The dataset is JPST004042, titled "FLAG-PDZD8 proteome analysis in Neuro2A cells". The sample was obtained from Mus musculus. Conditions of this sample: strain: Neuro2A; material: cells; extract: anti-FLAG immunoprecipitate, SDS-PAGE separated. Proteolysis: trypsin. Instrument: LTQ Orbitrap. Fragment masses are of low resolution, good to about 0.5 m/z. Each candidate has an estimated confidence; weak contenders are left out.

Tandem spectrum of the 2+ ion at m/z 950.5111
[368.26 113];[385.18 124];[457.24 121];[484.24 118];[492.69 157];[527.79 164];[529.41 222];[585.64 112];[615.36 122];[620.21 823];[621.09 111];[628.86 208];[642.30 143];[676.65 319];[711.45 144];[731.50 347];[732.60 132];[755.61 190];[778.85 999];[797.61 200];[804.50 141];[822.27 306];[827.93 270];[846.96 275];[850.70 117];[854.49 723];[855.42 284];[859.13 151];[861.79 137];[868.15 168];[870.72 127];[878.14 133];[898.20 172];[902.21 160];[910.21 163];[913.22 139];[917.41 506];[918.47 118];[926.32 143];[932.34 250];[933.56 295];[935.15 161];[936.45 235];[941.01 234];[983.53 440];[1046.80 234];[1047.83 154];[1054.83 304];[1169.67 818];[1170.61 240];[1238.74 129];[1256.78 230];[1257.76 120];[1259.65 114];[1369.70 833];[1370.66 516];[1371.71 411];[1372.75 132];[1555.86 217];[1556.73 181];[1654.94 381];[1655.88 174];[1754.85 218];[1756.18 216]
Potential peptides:
- [Carbamidomethyl]-AERDILVEADSLWVVK, 0.25
- AERD[Carbamidomethyl]ILVEADSLWVVK, 0.25
- AE[Carbamidomethyl]RDILVEADSLWVVK, 0.15
- anything else, 0.35
The peaks do not settle the modification site.
Precursor neutral mass: 1899.008 Da
Peak identities for the first candidate:
778.85,b13^2+
1369.70,b12
1169.67,b10
854.49,b7
1370.66,b12 isotope
917.41,y8
983.53,b8
1654.94,b14
731.50,y6
822.27,y14^2+
1054.83,b9
855.42,b7 isotope
1170.61,b10 isotope
1046.80,y9
1256.78,b11
529.41,b4
1555.86,b13
755.61,b6
1556.73,b13 isotope
1655.88,b14 isotope
1047.83,y9 isotope
642.30,b5
732.60,y6 isotope
1238.74,b11-H2O
1257.76,b11 isotope
918.47,y8 isotope